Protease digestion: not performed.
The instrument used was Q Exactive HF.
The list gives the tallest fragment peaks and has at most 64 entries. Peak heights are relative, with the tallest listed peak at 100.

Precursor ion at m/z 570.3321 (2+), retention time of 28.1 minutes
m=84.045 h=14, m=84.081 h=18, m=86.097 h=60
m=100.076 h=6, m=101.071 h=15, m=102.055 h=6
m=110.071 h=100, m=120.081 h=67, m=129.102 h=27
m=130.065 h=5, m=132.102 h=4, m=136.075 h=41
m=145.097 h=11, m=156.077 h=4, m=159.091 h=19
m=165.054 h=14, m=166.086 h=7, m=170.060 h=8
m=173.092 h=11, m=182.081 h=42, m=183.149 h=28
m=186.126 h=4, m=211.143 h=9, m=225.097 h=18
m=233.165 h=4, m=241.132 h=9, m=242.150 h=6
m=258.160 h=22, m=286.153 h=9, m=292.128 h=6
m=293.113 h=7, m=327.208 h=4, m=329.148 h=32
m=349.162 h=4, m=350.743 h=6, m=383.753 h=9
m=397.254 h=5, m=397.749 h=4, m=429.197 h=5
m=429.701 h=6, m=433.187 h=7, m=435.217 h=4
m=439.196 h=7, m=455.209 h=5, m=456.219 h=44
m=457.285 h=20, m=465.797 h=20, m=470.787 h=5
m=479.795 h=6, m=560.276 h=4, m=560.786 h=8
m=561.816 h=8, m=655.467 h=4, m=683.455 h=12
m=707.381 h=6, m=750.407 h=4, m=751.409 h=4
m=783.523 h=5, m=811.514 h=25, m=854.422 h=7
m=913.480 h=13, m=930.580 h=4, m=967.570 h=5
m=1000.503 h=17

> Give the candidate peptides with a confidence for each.
ATKRLLQFY, probability 0.99

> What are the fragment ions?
{"120.081": "F immonium", "86.097": "L/I immonium", "182.081": "y1", "136.075": "Y immonium", "329.148": "y2", "811.514": "b7", "457.285": "b4", "84.081": "K-NH3 immonium", "101.071": "Q immonium", "84.045": "Q-NH3 immonium", "683.455": "b6", "145.097": "a2", "173.092": "b2", "561.816": "p-NH3(2+)", "439.196": "y3-H2O", "479.795": "b8(2+)", "470.787": "b8-H2O(2+)", "783.523": "a7", "967.570": "y7", "397.254": "b7-H2O(2+)", "655.467": "a6", "397.749": "b7-NH3(2+)"}

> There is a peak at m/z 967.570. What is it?
It is y7 at m/z 967.570: the last 7 residues (KRLLQFY), charge 1+.

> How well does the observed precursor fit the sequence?
The mass error is -0.2 ppm, as the calculated m/z is 570.3322.

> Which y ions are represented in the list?
y1, y2 and y7.